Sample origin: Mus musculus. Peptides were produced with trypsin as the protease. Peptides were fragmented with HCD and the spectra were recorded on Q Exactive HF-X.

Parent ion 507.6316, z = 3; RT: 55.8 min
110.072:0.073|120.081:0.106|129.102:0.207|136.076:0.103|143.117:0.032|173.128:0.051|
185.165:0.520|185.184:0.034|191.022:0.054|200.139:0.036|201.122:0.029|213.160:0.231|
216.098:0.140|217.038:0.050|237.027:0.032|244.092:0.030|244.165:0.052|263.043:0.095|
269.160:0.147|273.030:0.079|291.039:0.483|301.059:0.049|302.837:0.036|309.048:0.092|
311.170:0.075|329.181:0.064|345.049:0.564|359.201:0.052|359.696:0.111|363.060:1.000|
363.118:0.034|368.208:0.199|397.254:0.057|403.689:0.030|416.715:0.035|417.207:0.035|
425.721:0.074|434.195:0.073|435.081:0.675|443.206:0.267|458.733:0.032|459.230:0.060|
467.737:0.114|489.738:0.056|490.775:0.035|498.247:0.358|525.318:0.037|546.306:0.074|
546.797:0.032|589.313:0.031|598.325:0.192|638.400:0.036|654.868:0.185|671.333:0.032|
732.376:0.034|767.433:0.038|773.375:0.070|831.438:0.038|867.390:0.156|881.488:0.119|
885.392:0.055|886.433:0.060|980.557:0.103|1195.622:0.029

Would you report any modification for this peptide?
No modification to report.

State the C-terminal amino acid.
Leucine or isoleucine (L/I).

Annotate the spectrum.
y2 = 269.16 | y3 = 397.25 | y4 = 525.32 | y5 = 638.40 | y6 = 767.43 | y7 = 881.49 | y8 = 980.56 | y8 2+ = 490.78 | y10 = 1195.62 | y10 2+ = 598.33 | y11 2+ = 654.87 | b2 = 213.16 | y9-NH3 2+ = 546.31 | y10-H2O 2+ = 589.31 | a2 = 185.17 | int LSQ-H2O = 311.17 | int LSQ = 329.18 | imm. H = 110.07

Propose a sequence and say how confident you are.
IVLSQVNEIQKHI
Est. probability: 0.99